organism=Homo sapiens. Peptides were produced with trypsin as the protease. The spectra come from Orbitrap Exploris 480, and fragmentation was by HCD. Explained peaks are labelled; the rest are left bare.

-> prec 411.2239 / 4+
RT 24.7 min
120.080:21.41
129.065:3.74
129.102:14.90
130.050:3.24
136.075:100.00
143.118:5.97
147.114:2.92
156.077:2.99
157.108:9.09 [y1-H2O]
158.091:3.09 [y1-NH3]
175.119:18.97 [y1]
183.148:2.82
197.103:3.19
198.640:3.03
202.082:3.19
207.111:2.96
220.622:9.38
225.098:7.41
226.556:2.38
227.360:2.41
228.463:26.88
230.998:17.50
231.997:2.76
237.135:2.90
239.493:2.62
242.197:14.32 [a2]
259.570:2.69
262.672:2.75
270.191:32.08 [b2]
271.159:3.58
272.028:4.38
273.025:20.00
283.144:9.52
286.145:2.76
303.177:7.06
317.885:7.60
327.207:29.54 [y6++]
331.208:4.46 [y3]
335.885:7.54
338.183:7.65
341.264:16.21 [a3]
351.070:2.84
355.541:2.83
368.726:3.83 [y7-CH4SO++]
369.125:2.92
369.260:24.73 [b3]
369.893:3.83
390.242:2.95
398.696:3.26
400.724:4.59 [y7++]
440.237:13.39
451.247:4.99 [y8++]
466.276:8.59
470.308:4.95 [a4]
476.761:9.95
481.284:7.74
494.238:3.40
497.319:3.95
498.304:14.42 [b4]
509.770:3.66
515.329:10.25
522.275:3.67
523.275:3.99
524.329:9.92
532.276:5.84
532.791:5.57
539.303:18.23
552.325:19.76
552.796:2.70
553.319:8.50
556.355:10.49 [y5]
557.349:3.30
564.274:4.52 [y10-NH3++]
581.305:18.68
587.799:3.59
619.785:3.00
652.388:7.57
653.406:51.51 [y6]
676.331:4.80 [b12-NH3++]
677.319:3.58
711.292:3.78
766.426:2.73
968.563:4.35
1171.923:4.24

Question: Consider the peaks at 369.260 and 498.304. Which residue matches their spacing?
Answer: The gap is 129.044, which matches glutamate (E), residue mass 129.043.

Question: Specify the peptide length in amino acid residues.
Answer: Number of residues: 14.

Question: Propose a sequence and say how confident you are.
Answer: RIVEQDTM[Oxidation]PPKGVR 0.99

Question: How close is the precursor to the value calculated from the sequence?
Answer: Calculation gives m/z 411.2240, hence an error of -0.2 ppm.